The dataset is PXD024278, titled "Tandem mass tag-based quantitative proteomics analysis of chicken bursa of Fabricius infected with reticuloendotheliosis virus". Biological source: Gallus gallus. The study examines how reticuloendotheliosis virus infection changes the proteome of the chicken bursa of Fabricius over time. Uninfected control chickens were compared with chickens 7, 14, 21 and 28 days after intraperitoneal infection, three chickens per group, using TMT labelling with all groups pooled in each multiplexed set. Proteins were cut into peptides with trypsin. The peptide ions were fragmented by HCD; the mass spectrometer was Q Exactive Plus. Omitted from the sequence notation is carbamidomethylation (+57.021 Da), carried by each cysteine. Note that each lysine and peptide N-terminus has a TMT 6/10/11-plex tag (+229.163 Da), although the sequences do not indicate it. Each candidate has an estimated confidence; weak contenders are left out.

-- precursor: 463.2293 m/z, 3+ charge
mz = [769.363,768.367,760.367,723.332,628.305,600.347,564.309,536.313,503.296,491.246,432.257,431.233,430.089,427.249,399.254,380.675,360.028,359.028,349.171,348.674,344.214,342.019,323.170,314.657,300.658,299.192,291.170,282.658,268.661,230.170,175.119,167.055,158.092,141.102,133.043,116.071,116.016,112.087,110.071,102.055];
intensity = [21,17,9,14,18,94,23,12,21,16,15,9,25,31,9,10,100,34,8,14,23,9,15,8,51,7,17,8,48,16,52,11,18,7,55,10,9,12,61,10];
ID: NM[Oxidation]HCPASGIR (0.99)
Modifications: oxidation on M2 | Chemical formula: C53[13C]4H95N18[15N]O17S2 | Intensity explained: 50% | Cleavages seen: 7 of 9 | Species: Gallus gallus | Precursor neutral mass: 1386.666 Da
Matched peaks:
- 600.347: y6
- 110.071: imm. H
- 133.043: imm. C(cam)
- 175.119: y1
- 427.249: b2-CH4SO
- 344.214: b1
- 564.309: b3-CH4SO
- 503.296: y5
- 628.305: b3
- 158.092: y1-NH3
- 491.246: b2
- 230.170: whole tag
- 432.257: y4
- 112.087: imm. R-NH3
- 760.367: y7
- 314.657: b3^2+